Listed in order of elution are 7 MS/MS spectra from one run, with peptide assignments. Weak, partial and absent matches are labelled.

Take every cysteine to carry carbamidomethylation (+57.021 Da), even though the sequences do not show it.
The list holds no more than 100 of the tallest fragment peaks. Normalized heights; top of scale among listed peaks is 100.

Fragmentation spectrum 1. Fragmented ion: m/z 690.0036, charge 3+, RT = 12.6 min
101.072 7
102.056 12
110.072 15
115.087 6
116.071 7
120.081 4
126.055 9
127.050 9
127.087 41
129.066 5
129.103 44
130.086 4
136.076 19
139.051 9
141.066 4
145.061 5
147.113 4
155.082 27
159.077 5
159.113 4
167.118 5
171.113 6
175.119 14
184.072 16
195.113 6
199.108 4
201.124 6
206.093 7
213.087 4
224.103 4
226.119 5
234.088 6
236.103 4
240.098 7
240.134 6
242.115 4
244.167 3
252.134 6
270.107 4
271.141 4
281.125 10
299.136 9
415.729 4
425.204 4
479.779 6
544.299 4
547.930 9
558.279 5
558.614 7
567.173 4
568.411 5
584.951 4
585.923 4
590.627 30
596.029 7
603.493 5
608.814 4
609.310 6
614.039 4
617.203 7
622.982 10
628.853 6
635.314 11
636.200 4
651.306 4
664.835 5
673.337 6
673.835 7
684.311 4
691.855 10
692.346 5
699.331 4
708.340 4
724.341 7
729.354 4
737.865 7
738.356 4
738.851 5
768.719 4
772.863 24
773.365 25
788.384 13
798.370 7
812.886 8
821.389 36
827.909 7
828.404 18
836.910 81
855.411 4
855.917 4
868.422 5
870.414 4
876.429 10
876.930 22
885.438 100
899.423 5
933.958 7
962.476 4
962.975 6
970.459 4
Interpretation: GSGPPPTEEEEGERALREK
Estimated probability: 99%
Mods: none; Bonds covered: 11 of 18; Organism: Homo sapiens; Order taken from the database: G1-S2, G12-E18
What each peak is: [(885.438, "y15++"), (836.910, "y14++"), (129.103, "y1-H2O"), (876.930, "y15-NH3++"), (828.404, "y14-NH3++"), (184.072, "b3-H2O"), (788.384, "y13++"), (102.056, "imm(E)"), (622.982, "y16+++"), (876.429, "y15-H2O++"), (281.125, "b4-H2O"), (127.050, "b2-H2O"), (299.136, "b4"), (737.865, "y12++"), (827.909, "y14-H2O++"), (673.835, "y11++ isotope"), (933.958, "y16++"), (252.134, "internal GPP"), (962.975, "y17++ isotope"), (479.779, "y8++"), (673.337, "y11++"), (145.061, "b2"), (664.835, "y11-NH3++"), (147.113, "y1"), (608.814, "y10++"), (224.103, "internal SGP-H2O"), (729.354, "y12-NH3++"), (271.141, "a4"), (544.299, "y9++"), (242.115, "internal SGP"), (962.476, "y17++"), (130.086, "y1-NH3"), (425.204, "internal PPTE")]

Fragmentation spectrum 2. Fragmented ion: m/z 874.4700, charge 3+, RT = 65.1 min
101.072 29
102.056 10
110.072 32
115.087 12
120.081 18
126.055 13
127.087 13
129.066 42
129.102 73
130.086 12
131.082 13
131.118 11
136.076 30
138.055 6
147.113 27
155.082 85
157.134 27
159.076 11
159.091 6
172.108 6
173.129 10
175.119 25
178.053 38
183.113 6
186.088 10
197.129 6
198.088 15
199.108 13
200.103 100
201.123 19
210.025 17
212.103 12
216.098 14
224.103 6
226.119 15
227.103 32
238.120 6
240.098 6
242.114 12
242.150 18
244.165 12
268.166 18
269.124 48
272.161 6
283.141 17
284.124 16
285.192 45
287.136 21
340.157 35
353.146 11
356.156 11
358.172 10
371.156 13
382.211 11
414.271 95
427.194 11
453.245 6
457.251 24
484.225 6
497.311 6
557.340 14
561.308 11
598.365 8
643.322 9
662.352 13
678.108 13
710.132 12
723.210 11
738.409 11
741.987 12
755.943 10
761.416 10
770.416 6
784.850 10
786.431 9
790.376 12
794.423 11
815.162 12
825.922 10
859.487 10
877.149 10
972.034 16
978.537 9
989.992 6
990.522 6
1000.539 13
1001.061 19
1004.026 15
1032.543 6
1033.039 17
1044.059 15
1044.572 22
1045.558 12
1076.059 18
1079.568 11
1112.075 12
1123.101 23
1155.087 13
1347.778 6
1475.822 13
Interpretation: AGAISASGPELQGAGHSKLQVTM(ox)PGIK
Estimated probability: 90%
Mods: oxidation on M23; Bonds covered: 12 of 26; Organism: Homo sapiens; Order taken from the database: A1-G2, S5-A6, P9-Q12, G13-Q20, P24-I26
What each peak is: [(200.103, "b3"), (414.271, "y4"), (129.102, "y1-H2O"), (129.066, "b2"), (110.072, "imm(H)"), (101.072, "a2"), (147.113, "y1"), (1123.101, "y23-CH4SO++"), (242.150, "internal GAI"), (1076.059, "y21++"), (268.166, "internal PGI"), (284.124, "internal GPE"), (972.034, "y19-CH4SO++"), (198.088, "internal ASG-H2O"), (1044.059, "y21-CH4SO++"), (1004.026, "y19++"), (216.098, "internal ASG"), (371.156, "internal SGPE"), (1000.539, "y20-CH4SO++"), (1475.822, "y15-CH4SO"), (1155.087, "y23++"), (662.352, "y6"), (130.086, "y1-NH3"), (242.114, "internal SGP"), (561.308, "y5"), (382.211, "b5-H2O"), (186.088, "internal GAG"), (102.056, "imm(E)"), (761.416, "y7"), (825.922, "y16-NH3++"), (172.108, "a3"), (1032.543, "y20++"), (1347.778, "y13-CH4SO"), (272.161, "internal AIS"), (453.245, "b6-H2O"), (770.416, "y15++"), (224.103, "internal SGP-H2O")]

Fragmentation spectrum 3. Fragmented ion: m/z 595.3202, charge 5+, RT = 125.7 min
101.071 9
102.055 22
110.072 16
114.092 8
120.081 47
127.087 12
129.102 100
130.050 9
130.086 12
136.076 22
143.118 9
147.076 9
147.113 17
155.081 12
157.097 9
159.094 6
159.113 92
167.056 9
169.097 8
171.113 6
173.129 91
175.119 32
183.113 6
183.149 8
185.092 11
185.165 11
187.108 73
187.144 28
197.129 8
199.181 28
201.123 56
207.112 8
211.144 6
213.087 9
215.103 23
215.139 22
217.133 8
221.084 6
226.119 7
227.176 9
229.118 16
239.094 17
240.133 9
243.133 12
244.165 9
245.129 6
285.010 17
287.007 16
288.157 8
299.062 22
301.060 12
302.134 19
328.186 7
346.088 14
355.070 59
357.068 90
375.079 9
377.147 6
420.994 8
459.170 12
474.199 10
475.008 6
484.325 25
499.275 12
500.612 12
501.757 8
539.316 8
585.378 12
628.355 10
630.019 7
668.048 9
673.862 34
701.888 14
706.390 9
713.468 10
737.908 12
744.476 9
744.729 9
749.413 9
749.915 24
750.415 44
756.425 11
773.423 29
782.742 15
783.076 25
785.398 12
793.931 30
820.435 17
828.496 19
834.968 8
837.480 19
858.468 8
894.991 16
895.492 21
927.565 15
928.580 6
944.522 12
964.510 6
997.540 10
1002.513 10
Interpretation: SVDVILDDDLVDKAKPGDRVQVVGTYR
Estimated probability: 90%
Mods: none; Bonds covered: 12 of 26; Organism: Homo sapiens; Order taken from the database: S1-V2, V4-I5, D7-L10, P16-D18, R19-Y26
What each peak is: [(159.113, "a2"), (187.108, "b2"), (673.862, "y12++"), (175.119, "y1"), (773.423, "y14++"), (783.076, "y21+++ isotope"), (136.076, "imm(Y)"), (895.492, "y16++ isotope"), (837.480, "y15++"), (302.134, "b3"), (820.435, "y22+++"), (894.991, "y16++"), (782.742, "y21+++"), (346.088, "internal DDD"), (737.908, "y13++"), (944.522, "y17++"), (459.170, "internal LDDD"), (101.071, "imm(Q)"), (169.097, "b2-H2O"), (539.316, "y9++"), (630.019, "y17+++"), (328.186, "internal DVI")]

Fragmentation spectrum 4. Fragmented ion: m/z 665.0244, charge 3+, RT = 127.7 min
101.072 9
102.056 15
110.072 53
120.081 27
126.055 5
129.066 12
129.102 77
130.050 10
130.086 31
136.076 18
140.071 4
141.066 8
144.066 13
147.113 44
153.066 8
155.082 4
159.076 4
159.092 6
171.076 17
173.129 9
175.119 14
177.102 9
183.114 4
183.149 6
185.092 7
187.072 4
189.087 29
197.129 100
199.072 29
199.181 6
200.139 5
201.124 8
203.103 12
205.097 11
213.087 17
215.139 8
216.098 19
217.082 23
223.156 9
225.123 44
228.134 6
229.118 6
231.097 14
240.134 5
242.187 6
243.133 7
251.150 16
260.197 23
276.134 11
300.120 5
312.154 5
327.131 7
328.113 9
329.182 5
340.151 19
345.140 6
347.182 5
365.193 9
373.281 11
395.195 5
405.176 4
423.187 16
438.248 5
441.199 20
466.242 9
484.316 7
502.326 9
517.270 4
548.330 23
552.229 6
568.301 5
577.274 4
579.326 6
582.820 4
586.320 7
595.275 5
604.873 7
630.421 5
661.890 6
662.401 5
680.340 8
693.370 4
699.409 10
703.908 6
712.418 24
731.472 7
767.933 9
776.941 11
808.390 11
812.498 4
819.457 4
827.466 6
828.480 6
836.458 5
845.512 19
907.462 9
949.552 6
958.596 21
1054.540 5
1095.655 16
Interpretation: (pyro)-QLDTETNLHLNTKELLK
Estimated probability: 99%
Mods: cyclisation to pyroglutamate on the N-terminus; Bonds covered: 15 of 16; Organism: Homo sapiens; Order taken from the database: Q1-L2
What each peak is: [(197.129, "a2"), (129.102, "y1-H2O"), (110.072, "imm(H)"), (225.123, "b2"), (147.113, "y1"), (130.086, "y1-NH3"), (189.087, "internal DT-CO"), (199.072, "internal DT-H2O"), (712.418, "y12++"), (217.082, "internal DT"), (260.197, "y2"), (548.330, "y9++"), (958.596, "y8"), (441.199, "b4"), (216.098, "internal TN"), (845.512, "y7"), (340.151, "b3"), (213.087, "internal TE-H2O"), (251.150, "internal LH"), (423.187, "b4-H2O"), (1095.655, "y9"), (102.056, "imm(E)"), (231.097, "internal TE"), (203.103, "internal TE-CO"), (373.281, "y3"), (776.941, "y13++"), (502.326, "y4"), (223.156, "internal LH-CO"), (466.242, "internal TNLH"), (101.072, "imm(Q)"), (767.933, "y13-H2O++"), (365.193, "internal NLH"), (201.124, "internal LD-CO"), (215.139, "internal EL-CO"), (243.133, "internal EL"), (604.873, "y10++"), (484.316, "y4-H2O"), (731.472, "y6"), (327.131, "internal ETN-H2O"), (242.187, "y2-H2O"), (228.134, "internal NL"), (828.480, "y7-NH3"), (229.118, "internal LD"), (661.890, "y11++"), (552.229, "b5-H2O"), (345.140, "internal ETN"), (827.466, "y14++"), (703.908, "y12-NH3++"), (200.139, "internal NL-CO"), (329.182, "internal TNL"), (630.421, "y5"), (312.154, "a3")]

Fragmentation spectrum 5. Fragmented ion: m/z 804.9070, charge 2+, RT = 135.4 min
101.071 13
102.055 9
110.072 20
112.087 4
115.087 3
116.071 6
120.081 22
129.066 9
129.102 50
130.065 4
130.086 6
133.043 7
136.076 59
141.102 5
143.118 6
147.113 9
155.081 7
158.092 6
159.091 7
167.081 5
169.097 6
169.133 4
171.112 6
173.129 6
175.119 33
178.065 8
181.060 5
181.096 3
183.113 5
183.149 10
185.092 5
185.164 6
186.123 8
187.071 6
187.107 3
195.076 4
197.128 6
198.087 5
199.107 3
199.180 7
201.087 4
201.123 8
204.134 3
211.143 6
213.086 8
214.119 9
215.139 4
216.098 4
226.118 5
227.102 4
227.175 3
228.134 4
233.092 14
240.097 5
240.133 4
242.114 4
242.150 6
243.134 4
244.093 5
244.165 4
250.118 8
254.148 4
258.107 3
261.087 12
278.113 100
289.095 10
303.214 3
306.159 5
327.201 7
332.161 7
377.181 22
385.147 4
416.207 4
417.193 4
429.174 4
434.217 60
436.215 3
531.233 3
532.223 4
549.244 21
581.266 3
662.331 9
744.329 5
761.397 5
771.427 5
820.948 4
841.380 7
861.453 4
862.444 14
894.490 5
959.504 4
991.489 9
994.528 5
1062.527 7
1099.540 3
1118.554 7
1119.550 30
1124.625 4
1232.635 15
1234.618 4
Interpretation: YNVLGAETVLN(deam)QMR
Estimated probability: 98%
Mods: deamidation on N11; Bonds covered: 12 of 13; Organism: Homo sapiens; Order taken from the database: Y1-N2
What each peak is: [(278.113, "b2"), (434.217, "y3"), (136.076, "imm(Y)"), (175.119, "y1"), (1119.550, "y10"), (377.181, "b3"), (549.244, "y4"), (1232.635, "y11"), (862.444, "y7"), (101.071, "imm(Q)"), (261.087, "b2-NH3"), (991.489, "y8"), (129.066, "internal GA"), (662.331, "y5"), (102.055, "imm(E)"), (214.119, "internal NV"), (186.123, "internal NV-CO"), (201.123, "internal TV"), (250.118, "a2"), (327.201, "internal NVL"), (1062.527, "y9"), (242.150, "internal LGA"), (173.129, "internal TV-CO"), (143.118, "internal LG-CO"), (158.092, "y1-NH3"), (171.112, "internal LG"), (761.397, "y6"), (306.159, "y2"), (183.113, "internal TV-H2O"), (240.097, "internal GAE-H2O"), (244.093, "internal N(deam)Q"), (201.087, "internal AE"), (416.207, "y3-H2O"), (532.223, "y4-NH3"), (112.087, "imm(R-NH3)"), (417.193, "y3-NH3"), (216.098, "internal N(deam)Q-CO"), (531.233, "y4-H2O"), (258.107, "internal GAE")]

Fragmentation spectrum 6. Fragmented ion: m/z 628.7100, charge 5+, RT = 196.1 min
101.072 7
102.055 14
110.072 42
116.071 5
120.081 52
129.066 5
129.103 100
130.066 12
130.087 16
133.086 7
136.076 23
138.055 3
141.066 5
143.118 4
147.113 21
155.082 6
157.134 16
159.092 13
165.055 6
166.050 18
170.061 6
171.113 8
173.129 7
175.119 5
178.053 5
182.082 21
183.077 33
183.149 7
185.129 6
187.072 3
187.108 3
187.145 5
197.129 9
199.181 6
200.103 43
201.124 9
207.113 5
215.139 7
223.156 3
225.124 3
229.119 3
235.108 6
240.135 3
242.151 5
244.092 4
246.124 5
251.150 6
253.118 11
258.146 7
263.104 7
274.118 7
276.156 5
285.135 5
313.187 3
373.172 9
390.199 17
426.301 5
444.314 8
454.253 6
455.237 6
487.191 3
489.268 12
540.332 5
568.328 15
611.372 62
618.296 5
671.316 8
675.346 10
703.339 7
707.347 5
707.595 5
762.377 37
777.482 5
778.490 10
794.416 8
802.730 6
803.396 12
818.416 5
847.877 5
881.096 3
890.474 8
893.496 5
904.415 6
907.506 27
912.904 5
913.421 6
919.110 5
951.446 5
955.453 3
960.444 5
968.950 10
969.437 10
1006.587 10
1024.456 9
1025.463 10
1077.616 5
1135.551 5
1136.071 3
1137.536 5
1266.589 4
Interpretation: AQLADSFHLQ(deam)QFFRDSDELKSWVNEK
Estimated probability: 35%
Competing matches: AQLADSFHLQQ(deam)FFRDSDELKSWVNEK (30%); AQLADSFHLQQFFRDSDELKSWVNEK as its M+1 isotope (20%)
Organism: Homo sapiens
What each peak is, assuming the first: [(129.103, "y1-H2O"), (120.081, "imm(F)"), (200.103, "b2"), (110.072, "imm(H)"), (762.377, "y6"), (183.077, "b2-NH3"), (147.113, "y1"), (390.199, "y3"), (130.087, "y1-NH3"), (102.055, "imm(E)"), (159.092, "imm(W)"), (489.268, "y4"), (803.396, "y13++"), (675.346, "y5"), (373.172, "y3-NH3"), (890.474, "y7"), (101.072, "imm(Q)"), (258.146, "y2-H2O"), (1135.551, "y18++"), (276.156, "y2"), (881.096, "y21+++"), (955.453, "b24+++"), (313.187, "b3"), (487.191, "internal DSFH")]

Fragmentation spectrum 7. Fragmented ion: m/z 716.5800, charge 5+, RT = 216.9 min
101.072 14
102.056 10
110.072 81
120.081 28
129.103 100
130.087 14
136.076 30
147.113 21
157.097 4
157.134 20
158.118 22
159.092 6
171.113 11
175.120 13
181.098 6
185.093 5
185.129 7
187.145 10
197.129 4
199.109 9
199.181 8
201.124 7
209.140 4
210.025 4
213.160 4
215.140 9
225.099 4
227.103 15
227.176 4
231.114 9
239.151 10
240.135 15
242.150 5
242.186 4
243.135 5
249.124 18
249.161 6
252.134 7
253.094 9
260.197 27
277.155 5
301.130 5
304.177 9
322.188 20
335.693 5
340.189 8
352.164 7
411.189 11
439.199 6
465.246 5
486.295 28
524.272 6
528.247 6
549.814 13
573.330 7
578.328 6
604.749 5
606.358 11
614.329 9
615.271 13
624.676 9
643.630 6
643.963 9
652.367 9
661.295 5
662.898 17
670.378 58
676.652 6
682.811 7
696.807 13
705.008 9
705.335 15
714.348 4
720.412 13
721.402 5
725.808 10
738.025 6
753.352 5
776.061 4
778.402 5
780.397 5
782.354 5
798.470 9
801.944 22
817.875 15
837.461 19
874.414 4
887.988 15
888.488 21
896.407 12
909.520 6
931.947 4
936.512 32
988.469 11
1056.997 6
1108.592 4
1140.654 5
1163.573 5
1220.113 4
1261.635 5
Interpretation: ALHYGRECANGYLELLDHVLLTLQ(deam)KPSPELK
Estimated probability: 55%
Competing matches: ALHYGRECANGYLELLDHVLLTLQKPSPELK as its M+1 isotope (40%)
Organism: Homo sapiens
What each peak is, assuming the first: [(129.103, "y1-H2O"), (110.072, "imm(H)"), (670.378, "y6"), (136.076, "imm(Y)"), (486.295, "y4"), (260.197, "y2"), (147.113, "y1"), (157.134, "a2"), (322.188, "b3"), (817.875, "b14++"), (130.087, "y1-NH3"), (615.271, "b11++"), (696.807, "b12++"), (988.469, "b17++"), (411.189, "internal PSPE"), (102.056, "imm(E)"), (798.470, "y7"), (304.177, "b3-H2O"), (652.367, "y6-H2O"), (705.008, "b18+++"), (340.189, "internal PEL"), (573.330, "y5"), (352.164, "internal DHV"), (185.129, "b2"), (1056.997, "b18++"), (524.272, "internal PSPEL"), (738.025, "b19+++"), (465.246, "internal LDHV"), (335.693, "y6++"), (753.352, "b13++"), (1261.635, "b22-NH3++"), (242.186, "y2-H2O"), (874.414, "b15++")]

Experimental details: The sample material stems from Homo sapiens. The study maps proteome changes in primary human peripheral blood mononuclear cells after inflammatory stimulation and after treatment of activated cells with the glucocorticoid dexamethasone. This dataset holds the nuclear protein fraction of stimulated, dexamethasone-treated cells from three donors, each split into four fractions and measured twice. The sample: material: peripheral blood mononuclear cells; treatment: inflammatory stimulation plus dexamethasone; extract: nuclear proteins; method: Q Exactive LC-MS/MS. Enzymatic digestion was performed using trypsin. The technique used to fragment the peptides was HCD.